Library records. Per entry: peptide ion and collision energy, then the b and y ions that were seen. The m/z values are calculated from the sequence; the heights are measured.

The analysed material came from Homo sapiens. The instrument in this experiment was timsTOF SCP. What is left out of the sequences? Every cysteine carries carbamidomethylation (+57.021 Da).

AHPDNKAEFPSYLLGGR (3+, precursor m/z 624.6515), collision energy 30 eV
```text
mz:402.246 int:1497 y4
mz:431.743 int:10000 y8^2
mz:515.330 int:5376 y5
mz:535.226 int:6328 b5
mz:679.312 int:5508 b12^2
mz:734.358 int:612 b7
mz:765.425 int:5576 y7
mz:832.426 int:6191 y15^2
mz:862.478 int:3743 y8
mz:1009.547 int:1293 y9
mz:1010.469 int:4829 b9
mz:1209.626 int:4219 y11
```

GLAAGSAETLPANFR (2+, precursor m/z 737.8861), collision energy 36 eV
```text
mz:242.150 int:5815 b3
mz:313.187 int:5674 b4
mz:457.241 int:5391 b6
mz:507.267 int:5747 y4
mz:528.278 int:5815 b7
mz:604.320 int:10000 y5
mz:657.320 int:7520 b8
mz:717.404 int:5532 y6
mz:758.368 int:6099 b9
mz:818.452 int:5747 y7
mz:871.452 int:3901 b10
mz:947.495 int:4255 y8
mz:1018.532 int:3191 y9
mz:1105.564 int:3545 y10
mz:1162.585 int:1915 y11
```

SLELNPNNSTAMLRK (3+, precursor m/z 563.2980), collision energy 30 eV
```text
mz:303.214 int:4666 y2
mz:330.166 int:7383 b3
mz:403.731 int:6665 y7^2
mz:416.298 int:4614 y3
mz:443.250 int:2717 b4
mz:517.774 int:5796 y9^2
mz:547.338 int:5181 y4
mz:557.293 int:4255 b5
mz:566.301 int:10000 y10^2
mz:618.376 int:4153 y5
mz:623.322 int:7231 y11^2
mz:654.346 int:2256 b6
mz:679.864 int:5435 y12^2
mz:719.423 int:3384 y6
mz:744.385 int:5078 y13^2
mz:768.389 int:5078 b7
mz:806.455 int:1179 y7
mz:920.498 int:3589 y8
mz:1034.541 int:3999 y9
mz:1131.594 int:4409 y10
mz:1245.637 int:4409 y11
```

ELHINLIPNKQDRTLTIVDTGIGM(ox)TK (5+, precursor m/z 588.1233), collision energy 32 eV
```text
mz:248.160 int:10000 y2
mz:283.154 int:6479 y5^2
mz:360.706 int:9033 b6^2
mz:380.193 int:4260 b3
mz:395.196 int:5967 y3
mz:452.217 int:5967 y4
mz:465.774 int:2842 b8^2
mz:493.277 int:5625 b4
mz:565.301 int:8066 y5
mz:576.302 int:5059 y11^2
mz:586.843 int:3125 b10^2
mz:607.320 int:5342 b5
mz:622.323 int:4944 y6
mz:650.872 int:6479 b11^2
mz:720.404 int:3240 b6
mz:723.371 int:6191 y7
mz:833.488 int:3408 b7
mz:838.398 int:5283 y8
mz:944.026 int:4602 b16^2
mz:947.009 int:4092 y17^2
mz:1000.568 int:6191 b17^2
```

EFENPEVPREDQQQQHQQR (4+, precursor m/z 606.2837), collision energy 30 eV
```text
mz:303.178 int:4783 y2
mz:406.161 int:4131 b3
mz:431.236 int:5107 y3
mz:476.739 int:10000 y7^2
mz:540.768 int:5435 y8^2
mz:568.295 int:6304 y4
mz:598.282 int:4294 y9^2
mz:696.354 int:4402 y5
mz:789.380 int:6904 y12^2
mz:824.412 int:4946 y6
mz:838.914 int:9619 y13^2
mz:903.435 int:4402 y14^2
mz:951.962 int:5161 y15^2
mz:952.471 int:1305 y7
```

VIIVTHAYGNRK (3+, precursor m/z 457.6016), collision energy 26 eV
```text
mz:423.222 int:7837 y7^2
mz:579.823 int:10000 y10^2
mz:636.365 int:7026 y11^2
mz:708.379 int:5000 y6
mz:845.438 int:6216 y7
```

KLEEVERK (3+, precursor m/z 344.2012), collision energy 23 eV
```text
mz:303.214 int:5664 y2
mz:432.257 int:4978 y3
mz:442.745 int:4612 b7^2
mz:451.751 int:3882 y7^2
mz:531.325 int:10000 y4
mz:660.367 int:3652 y5
mz:789.410 int:4658 y6
```

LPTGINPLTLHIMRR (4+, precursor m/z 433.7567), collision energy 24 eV
```text
mz:369.213 int:7559 b4
mz:413.247 int:9351 y6^2
mz:463.771 int:10000 y7^2
mz:596.340 int:6343 b6
mz:710.914 int:7642 y12^2
```

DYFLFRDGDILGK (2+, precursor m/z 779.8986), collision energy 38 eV
```text
mz:279.098 int:9590 b2
mz:317.218 int:10000 y3
mz:426.166 int:9746 b3
mz:430.302 int:3674 y4
mz:539.250 int:7144 b4
mz:545.329 int:4285 y5
mz:602.351 int:4133 y6
mz:686.318 int:3264 b5
mz:717.378 int:6479 y7
mz:842.420 int:2959 b6
mz:873.479 int:3521 y8
mz:957.446 int:5103 b7
mz:1014.468 int:4031 b8
mz:1020.547 int:5869 y9
mz:1129.495 int:6836 b9
mz:1133.631 int:2603 y10
mz:1242.579 int:510 b10
mz:1280.700 int:2092 y11
mz:1355.663 int:4387 b11
mz:1412.684 int:2296 b12
```